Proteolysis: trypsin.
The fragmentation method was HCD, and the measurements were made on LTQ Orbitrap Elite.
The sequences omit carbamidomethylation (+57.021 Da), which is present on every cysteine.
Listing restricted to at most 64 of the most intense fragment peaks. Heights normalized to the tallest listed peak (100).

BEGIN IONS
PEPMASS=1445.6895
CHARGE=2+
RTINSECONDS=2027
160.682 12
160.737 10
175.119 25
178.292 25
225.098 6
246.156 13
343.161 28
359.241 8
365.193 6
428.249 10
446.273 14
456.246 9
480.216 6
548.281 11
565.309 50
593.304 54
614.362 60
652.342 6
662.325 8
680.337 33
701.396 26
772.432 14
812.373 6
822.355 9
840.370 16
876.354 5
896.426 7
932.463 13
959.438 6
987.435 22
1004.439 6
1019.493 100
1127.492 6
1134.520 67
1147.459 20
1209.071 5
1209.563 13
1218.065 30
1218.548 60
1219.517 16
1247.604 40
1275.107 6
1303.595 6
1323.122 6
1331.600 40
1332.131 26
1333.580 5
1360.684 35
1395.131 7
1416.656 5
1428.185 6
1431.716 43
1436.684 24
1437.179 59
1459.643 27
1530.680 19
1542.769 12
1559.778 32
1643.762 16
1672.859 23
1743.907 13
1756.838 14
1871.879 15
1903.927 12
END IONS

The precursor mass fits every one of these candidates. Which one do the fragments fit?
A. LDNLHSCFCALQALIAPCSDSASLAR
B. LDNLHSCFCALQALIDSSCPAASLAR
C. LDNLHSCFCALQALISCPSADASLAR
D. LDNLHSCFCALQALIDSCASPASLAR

Candidate D, LDNLHSCFCALQALIDSCASPASLAR.

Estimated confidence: 0.99
Annotated peaks:
| m/z | ion |
|---|---|
| 175.119 | y1 |
| 225.098 | HS internal |
| 246.156 | y2 |
| 343.161 | b3 |
| 359.241 | y3 |
| 365.193 | NLH internal |
| 428.249 | a4 |
| 446.273 | y4 |
| 456.246 | b4 |
| 480.216 | DNLH internal |
| 565.309 | a5 |
| 593.304 | b5 |
| 614.362 | y6 |
| 652.342 | a6 |
| 662.325 | b6-H2O |
| 680.337 | b6 |
| 701.396 | y7 |
| 772.432 | y8 |
| 812.373 | a7 |
| 822.355 | b7-H2O |
| 840.370 | b7 |
| 932.463 | y9 |
| 959.438 | a8 |
| 987.435 | b8 |
| 1019.493 | y10 |
| 1134.520 | y11 |
| 1147.459 | b9 |
| 1209.071 | y22-H2O 2+ |
| 1209.563 | y22-NH3 2+ |
| 1218.065 | y22 2+ |
| 1247.604 | y12 |
| 1303.595 | a11 |
| 1323.122 | b24 2+ |
| 1331.600 | b11 |
| 1360.684 | y13 |
| 1431.716 | y14 |
| 1436.684 | precursor-H2O 2+ |
| 1437.179 | precursor-NH3 2+ |
| 1459.643 | b12 |
| 1530.680 | b13 |
| 1542.769 | y15-NH3 |
| 1559.778 | y15 |
| 1643.762 | b14 |
| 1672.859 | y16 |
| 1743.907 | y17 |
| 1756.838 | b15 |
| 1871.879 | b16 |
| 1903.927 | y18 |